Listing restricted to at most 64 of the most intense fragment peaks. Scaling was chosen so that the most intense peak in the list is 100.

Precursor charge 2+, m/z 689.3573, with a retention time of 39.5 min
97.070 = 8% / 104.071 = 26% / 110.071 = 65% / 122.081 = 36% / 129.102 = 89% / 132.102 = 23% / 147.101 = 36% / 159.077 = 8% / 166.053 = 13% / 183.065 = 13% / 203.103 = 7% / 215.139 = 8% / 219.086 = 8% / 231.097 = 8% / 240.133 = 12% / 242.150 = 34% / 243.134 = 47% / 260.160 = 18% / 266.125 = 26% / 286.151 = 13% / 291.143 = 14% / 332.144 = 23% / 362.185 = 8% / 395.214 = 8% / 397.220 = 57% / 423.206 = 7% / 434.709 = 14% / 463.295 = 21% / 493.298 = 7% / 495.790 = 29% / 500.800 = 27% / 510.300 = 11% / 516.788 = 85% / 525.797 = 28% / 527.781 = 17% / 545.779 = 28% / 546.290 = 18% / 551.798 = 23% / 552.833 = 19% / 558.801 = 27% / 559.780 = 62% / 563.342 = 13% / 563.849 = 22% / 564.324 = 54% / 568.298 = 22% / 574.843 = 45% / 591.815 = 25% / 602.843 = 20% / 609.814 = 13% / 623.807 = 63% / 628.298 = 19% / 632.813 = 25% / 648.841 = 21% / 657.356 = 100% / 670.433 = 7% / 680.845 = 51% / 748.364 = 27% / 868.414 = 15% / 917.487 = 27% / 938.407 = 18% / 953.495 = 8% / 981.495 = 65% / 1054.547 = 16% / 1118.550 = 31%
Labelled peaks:
110.071  H immonium
132.102  y(1)
242.150  y(2)-H2O
243.134  y(2)-NH3
260.160  y(2)
286.151  b(2)
395.214  a(3)
397.220  y(3)
423.206  b(3)
434.709  b(7)²⁺
510.300  y(4)
559.780  b(9)²⁺
623.807  b(10)²⁺
657.356  parent-CH4SO²⁺
680.845  parent-NH3²⁺
868.414  b(7)
953.495  a(8)
981.495  b(8)
1054.547  b(9)-CH4SO
1118.550  b(9)
Candidate sequences:
1. REHM(+15.99)GQLLHQL - confident
Molecular formula: C58H96N20O17S; Theoretical neutral mass: 1376.6983 Da; Precursor error: +1.3 ppm; Share of listed intensity explained: 41%; Observed mass: 1376.700 Da; Order not fixed by the main ion series: R1-E2, M4-L7

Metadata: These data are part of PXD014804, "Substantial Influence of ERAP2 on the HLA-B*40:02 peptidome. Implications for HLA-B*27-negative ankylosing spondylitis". Source species: Homo sapiens. Enzyme field: none; sample not digested. Instrument: Q Exactive, HCD.